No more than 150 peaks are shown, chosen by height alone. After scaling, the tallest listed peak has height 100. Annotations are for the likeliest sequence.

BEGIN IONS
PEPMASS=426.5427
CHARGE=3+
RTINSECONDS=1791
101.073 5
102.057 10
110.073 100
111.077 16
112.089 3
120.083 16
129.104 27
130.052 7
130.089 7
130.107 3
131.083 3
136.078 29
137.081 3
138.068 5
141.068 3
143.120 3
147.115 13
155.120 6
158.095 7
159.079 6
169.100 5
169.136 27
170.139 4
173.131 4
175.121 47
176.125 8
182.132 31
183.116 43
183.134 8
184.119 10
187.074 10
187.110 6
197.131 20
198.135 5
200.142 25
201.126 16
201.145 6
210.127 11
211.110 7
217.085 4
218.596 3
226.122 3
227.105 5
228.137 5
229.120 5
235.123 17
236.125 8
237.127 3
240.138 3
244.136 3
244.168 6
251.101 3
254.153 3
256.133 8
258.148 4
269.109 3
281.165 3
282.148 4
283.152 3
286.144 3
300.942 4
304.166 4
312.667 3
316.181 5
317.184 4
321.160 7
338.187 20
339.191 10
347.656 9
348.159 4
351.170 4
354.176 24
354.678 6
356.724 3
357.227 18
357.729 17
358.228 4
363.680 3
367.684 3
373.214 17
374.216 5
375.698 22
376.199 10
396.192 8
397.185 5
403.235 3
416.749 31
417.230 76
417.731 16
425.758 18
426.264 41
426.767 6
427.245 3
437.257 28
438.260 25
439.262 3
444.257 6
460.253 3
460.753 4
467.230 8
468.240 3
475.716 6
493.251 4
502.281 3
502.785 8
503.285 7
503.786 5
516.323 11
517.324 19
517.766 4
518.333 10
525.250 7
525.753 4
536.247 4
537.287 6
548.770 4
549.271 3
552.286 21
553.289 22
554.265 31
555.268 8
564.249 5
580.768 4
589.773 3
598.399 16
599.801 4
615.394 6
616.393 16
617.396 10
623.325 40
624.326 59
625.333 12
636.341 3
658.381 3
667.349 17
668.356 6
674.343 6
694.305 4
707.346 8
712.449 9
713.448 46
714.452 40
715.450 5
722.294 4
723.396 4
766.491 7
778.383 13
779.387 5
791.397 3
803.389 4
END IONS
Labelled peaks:
imm. H	110.073
y(1)	175.121
a(2)	201.126
imm. H isotope	111.077
imm. F	120.083
b(7)-CH4SO	778.383
imm. E	102.057
y(1) isotope	176.125
y(1)-NH3	158.095
b(2)-H2O	211.110
y(8)^2	525.250
y(5)	674.343
y(7)^2	475.716
y(4)	537.287
b(2)	229.120
b(7)-CH4SO isotope	779.387
y(6)	803.389
y(9)-H2O^2	580.768
y(8)-CH4SO^2	493.251
y(8)^2 isotope	525.753
y(9)^2	589.773
imm. R-NH3	112.089
Leading candidate: VEVM(ox)EHTNFR
Estimated probability: 0.99
Runners-up: -
Mods: oxidation on M4 | Molecular formula: C54H84N16O18S | Explained intensity: 17% | Bonds covered: 7 of 9 | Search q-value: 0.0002 | Protein match: Putative 2'-O-ribose RNA methyltransferase (yqxC, A0A1D2JWQ7)

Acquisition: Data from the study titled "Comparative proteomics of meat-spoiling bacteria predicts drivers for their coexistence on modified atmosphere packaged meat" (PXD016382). The sample: material: bacterial cells; medium: meat simulation medium; time: exponential growth phase. Digested with trypsin. Instrument: Q Exactive HF-X; fragmentation: HCD.